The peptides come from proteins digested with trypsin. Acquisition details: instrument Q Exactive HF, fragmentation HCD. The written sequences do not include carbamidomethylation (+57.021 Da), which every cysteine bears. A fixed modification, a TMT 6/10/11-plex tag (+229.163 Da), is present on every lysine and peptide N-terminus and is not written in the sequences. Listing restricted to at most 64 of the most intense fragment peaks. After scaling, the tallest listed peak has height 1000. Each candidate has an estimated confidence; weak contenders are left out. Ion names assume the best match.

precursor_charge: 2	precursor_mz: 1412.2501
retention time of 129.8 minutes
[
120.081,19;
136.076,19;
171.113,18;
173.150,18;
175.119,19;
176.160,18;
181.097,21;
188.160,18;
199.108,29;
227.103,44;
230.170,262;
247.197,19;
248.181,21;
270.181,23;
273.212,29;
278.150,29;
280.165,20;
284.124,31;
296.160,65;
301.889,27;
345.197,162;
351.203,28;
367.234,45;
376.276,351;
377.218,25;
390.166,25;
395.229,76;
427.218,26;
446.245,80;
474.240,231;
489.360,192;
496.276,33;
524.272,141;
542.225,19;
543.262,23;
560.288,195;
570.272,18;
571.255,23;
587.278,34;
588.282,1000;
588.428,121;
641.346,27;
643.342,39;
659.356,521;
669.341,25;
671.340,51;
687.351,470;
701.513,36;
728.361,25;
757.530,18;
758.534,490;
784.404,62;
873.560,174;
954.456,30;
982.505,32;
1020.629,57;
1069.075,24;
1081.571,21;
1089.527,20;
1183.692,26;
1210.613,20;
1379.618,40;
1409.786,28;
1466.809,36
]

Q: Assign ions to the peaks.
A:
ion	m/z
y1 +K	376.276
y2 +I	489.360
y3 +V	588.428
y4 +L	701.513
y5 +G	758.534
y6 +D	873.560
y7 +F	1020.629
y8 +Y	1183.692
y10 +PE	1409.786
y11 +G	1466.809
y17 2+	1069.075
b1 +D	345.197
b2 +E	474.240
b3 +N	588.282
b4 +V	687.351
b5 +P	784.404
b7 +PT	982.505
b8 +V	1081.571
b9 +E	1210.613
b3-H2O	570.272
b3-NH3	571.255
b4-H2O	669.341
a2	446.245
a3	560.288
a4	659.356
int. GL	171.113
int. PT-H2O	181.097
int. PT	199.108
int. PE	227.103
int. GLV	270.181
int. PPT-H2O	278.150
int. GPE	284.124
int. PPT	296.160
int. PEY	390.166
int. VPPT	395.229
int. PTVE	427.218
int. PPTVE	524.272
int. PPTVEF	671.340
imm(F)	120.081
imm(Y)	136.076
cleaved tag	230.170

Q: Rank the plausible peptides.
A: DENVPPTVEFGPEYFDGLVIK
Confidence in the match: 99%
Alternative assignments: nothing close

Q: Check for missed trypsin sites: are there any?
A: The peptide contains none.

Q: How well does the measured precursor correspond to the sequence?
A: Computed m/z 1412.2465, giving +2.6 ppm error.

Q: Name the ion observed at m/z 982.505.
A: mz=982.505; ion=b7; description=the first 7 residues (DENVPPT), charge 1+